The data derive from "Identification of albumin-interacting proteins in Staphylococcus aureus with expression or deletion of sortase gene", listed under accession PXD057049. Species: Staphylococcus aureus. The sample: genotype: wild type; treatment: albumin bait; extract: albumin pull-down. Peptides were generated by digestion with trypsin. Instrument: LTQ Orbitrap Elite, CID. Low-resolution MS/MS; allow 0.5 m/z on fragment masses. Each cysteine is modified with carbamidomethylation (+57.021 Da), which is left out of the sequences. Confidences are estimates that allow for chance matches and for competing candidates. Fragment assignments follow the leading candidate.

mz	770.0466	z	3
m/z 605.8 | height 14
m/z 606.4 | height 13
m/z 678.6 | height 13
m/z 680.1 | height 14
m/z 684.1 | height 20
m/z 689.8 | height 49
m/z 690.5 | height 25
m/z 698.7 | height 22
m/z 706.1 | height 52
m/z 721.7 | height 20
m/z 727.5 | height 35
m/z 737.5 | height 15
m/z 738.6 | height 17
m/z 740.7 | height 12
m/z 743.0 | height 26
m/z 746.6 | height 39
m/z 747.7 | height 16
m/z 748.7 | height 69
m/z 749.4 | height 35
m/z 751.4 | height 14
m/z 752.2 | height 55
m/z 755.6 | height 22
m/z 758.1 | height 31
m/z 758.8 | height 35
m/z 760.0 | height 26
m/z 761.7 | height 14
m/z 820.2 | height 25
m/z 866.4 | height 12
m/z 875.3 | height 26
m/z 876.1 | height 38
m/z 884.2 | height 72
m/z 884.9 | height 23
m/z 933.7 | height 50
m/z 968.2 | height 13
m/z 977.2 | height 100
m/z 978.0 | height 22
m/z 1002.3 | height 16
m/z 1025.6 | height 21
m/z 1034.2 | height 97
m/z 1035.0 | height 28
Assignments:
| m/z | ion |
|---|---|
| 866.4 | y7 |
| 605.8 | y10++ +KSE |
| 698.7 | y12++ +AD |
| 755.6 | y13++ +L |
| 820.2 | y14++ +E |
| 884.2 | y15++ +Q |
| 933.7 | y16++ +V |
| 977.2 | y17++ +S |
| 1034.2 | y18++ +N |
| 727.5 | y19+++ +I |
| 689.8 | y18+++ or y12-H2O++ |
| 746.6 | y20+++ or y13-H2O++ |
Peptide: AGINSVQELADKSEADM[Oxidation]MKVR
Match confidence: tentative, 55%
Other contenders: AGINSVQELADKSEADMM[Oxidation]KVR [tentative, 45%]
Neutral mass: 2307.118 Da